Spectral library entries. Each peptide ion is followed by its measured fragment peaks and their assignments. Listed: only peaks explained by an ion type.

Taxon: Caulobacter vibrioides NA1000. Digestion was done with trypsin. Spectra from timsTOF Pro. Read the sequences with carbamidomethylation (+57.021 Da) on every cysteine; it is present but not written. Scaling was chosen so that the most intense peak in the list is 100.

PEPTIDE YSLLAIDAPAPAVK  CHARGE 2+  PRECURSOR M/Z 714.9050
227.17 (6) <internal-LL>
346.17 (19) <b3-H2O>
364.18 (10) <b3>
371.19 (5) <internal-AIDA>
414.27 (40) <y4>
436.26 (11) <internal-PAPAV>
459.26 (12) <b4-H2O>
520.32 (6) <a5>
530.30 (15) <b5-H2O>
548.30 (10) <b5>
582.36 (45) <y6>
653.40 (32) <y7>
661.40 (4) <b6>
768.42 (78) <y8>
881.51 (65) <y9>
952.55 (100) <y10>
1065.64 (21) <y11>
Confidence: firm

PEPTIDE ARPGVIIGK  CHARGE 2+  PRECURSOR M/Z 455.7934
204.13 (5) <y2>
228.15 (3) <b2>
317.21 (8) <y3>
342.22 (3) <y7 2+>
382.22 (5) <b4>
383.26 (2) <internal-GVII>
453.29 (19) <a5>
481.29 (41) <b5>
566.38 (27) <a6>
577.34 (2) <b6-NH3>
594.37 (100) <b6>
679.46 (39) <a7>
683.45 (12) <y7>
707.46 (38) <b7>
764.47 (22) <b8>
910.58 (58) <precursor>
Confidence: firm

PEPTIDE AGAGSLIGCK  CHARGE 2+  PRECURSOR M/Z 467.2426
344.15 (3) <b5>
364.16 (38) <y3>
394.21 (6) <y8-H2O 2+>
458.23 (10) <precursor-H2O 2+>
477.24 (52) <y4>
552.31 (4) <b7-H2O>
590.33 (48) <y5>
659.35 (6) <y6-H2O>
677.36 (26) <y6>
734.39 (100) <y7>
787.38 (3) <b9>
787.41 (4) <y8-H2O>
805.42 (31) <y8>
862.44 (31) <y9>
Confidence: firm

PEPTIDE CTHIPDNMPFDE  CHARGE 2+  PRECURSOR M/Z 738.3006
360.15 (7) <internal-PFD>
399.14 (5) <b3>
489.19 (14) <y4-H2O>
507.20 (100) <y4>
512.22 (34) <b4>
599.25 (7) <y10-NH3 2+>
638.25 (11) <y5>
656.26 (5) <b11-NH3 2+>
664.77 (6) <b11 2+>
729.78 (6) <precursor-NH3 2+>
838.35 (12) <b7>
964.37 (7) <y8>
969.40 (21) <b8>
1214.51 (12) <y10>
Confidence: firm

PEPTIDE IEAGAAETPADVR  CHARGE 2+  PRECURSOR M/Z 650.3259
215.14 (17) <a2>
243.13 (9) <b2>
274.18 (14) <y2>
284.12 (9) <internal-PAD>
314.17 (13) <b3>
442.23 (5) <b5>
495.25 (5) <b6-H2O>
513.27 (12) <b6>
520.26 (9) <y11-H2O 2+>
557.30 (21) <y5>
658.35 (53) <y6>
725.34 (8) <b8-H2O>
769.38 (8) <y7-H2O>
787.40 (45) <y7>
858.43 (65) <y8>
986.49 (29) <y10>
1057.52 (50) <y11>
1299.66 (100) <precursor>
Confidence: firm